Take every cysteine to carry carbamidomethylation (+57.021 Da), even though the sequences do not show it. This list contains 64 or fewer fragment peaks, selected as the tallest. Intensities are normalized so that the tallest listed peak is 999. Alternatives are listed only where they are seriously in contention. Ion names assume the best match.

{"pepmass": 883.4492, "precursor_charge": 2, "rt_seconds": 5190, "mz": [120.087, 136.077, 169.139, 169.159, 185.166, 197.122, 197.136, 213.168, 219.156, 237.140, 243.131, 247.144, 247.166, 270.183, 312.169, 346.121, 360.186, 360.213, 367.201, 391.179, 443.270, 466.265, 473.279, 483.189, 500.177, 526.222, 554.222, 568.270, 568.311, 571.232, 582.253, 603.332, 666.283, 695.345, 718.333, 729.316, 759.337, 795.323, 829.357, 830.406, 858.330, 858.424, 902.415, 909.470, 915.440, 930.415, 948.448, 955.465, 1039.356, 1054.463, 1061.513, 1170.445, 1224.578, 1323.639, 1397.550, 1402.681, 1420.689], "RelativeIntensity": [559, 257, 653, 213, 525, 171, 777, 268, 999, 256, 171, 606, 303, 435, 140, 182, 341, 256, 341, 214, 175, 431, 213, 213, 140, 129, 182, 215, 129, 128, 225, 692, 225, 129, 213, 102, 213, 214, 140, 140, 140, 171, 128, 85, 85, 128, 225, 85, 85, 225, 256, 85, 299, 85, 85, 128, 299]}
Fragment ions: 219.156 (a2), 603.332 (y5), 247.144 (b2), 466.265 (y4), 360.186 (internal PVY), 367.201 (y3), 1224.578 (y10), 1420.689 (y12), 136.077 (Imm-Y), 1061.513 (y9), 948.448 (y8), 473.279 (internal PVYI), 483.189 (internal TEN(+0.98)H), 718.333 (y6), 346.121 (internal TEN(+0.98)), 443.270 (b4), 829.357 (y7-18), 930.415 (y8-18), 1402.681 (y12-18), 1323.639 (y11)
Putative peptide: VFVPVYITEN(+0.98)HVGYK
Certainty: near certain, 98%
Alternatives: none close
Mods: deamidation on N10 | Share of listed intensity explained: 43% | Backbone bonds with an ion: 10 of 14 | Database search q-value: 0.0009 | Protein's organism: Helicobacter pylori

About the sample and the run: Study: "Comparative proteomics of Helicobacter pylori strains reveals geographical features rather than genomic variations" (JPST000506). Experimental condition: organism: Helicobacter pylori. Digest: trypsin.